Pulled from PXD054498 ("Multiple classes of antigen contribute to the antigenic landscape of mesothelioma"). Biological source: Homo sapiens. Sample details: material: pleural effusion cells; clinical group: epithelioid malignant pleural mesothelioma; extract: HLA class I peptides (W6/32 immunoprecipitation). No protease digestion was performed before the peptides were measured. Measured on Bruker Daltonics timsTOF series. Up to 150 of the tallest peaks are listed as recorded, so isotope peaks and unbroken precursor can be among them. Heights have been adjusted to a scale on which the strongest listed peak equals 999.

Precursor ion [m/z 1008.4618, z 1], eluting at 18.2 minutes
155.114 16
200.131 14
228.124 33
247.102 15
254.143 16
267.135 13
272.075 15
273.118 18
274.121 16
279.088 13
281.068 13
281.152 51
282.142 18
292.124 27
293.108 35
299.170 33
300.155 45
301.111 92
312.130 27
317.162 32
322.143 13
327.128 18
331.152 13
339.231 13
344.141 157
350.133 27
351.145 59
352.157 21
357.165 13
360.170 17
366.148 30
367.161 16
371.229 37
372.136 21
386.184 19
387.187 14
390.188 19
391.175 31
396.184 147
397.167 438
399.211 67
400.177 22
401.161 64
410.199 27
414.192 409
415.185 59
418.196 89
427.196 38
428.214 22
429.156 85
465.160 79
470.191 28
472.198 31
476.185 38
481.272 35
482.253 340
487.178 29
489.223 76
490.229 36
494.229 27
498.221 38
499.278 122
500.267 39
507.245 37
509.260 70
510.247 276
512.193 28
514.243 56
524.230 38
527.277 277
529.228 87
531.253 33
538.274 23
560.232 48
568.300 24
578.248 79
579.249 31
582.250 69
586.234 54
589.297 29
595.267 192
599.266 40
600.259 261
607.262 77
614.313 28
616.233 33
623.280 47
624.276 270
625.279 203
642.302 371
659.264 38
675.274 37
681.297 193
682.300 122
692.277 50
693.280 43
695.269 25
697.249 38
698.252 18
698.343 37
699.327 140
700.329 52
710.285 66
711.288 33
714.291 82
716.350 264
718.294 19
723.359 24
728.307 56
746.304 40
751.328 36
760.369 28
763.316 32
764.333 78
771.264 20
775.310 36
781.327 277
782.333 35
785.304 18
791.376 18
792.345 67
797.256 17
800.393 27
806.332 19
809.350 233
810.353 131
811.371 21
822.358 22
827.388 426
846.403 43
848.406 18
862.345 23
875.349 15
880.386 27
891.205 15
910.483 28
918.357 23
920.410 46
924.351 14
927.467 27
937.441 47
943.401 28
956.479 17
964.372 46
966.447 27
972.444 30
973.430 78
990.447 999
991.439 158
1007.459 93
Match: QVADIDGQY
Probability correct: 0.99
Mods: none
Precursor error: -1.5 ppm
Explained intensity: 59%
Source protein: Catenin beta-1 (CTNNB1, P35222)
Residues whose order the peaks leave open: none
Assigned peaks:
- a2, 200.131
- b2, 228.124
- y2-H2O, 292.124
- b3, 299.170
- int ADI, 300.155
- int DGQ, 301.111
- int DID, 344.141
- y3, 367.161
- b4-H2O, 396.184
- b4-NH3, 397.167
- int DIDG, 401.161
- b4, 414.192
- y4-NH3, 465.160
- a5, 499.278
- b5-H2O, 509.260
- b5-NH3, 510.247
- b5, 527.277
- y5-NH3, 578.248
- y5-NH3 iso1, 579.249
- y5, 595.267
- a6, 614.313
- b6-H2O, 624.276
- b6-H2O iso1, 625.279
- b6, 642.302
- b7-H2O, 681.297
- b7-H2O iso1, 682.300
- y6-H2O, 692.277
- y6-H2O iso1, 693.280
- b7, 699.327
- b7 iso1, 700.329
- y6, 710.285
- y6 iso1, 711.288
- y7-H2O, 763.316
- y7, 781.327
- y7 iso1, 782.333
- b8-H2O, 809.350
- b8-H2O iso1, 810.353
- b8, 827.388
- y8, 880.386
- precursor-H2O, 990.447
- precursor-H2O iso1, 991.439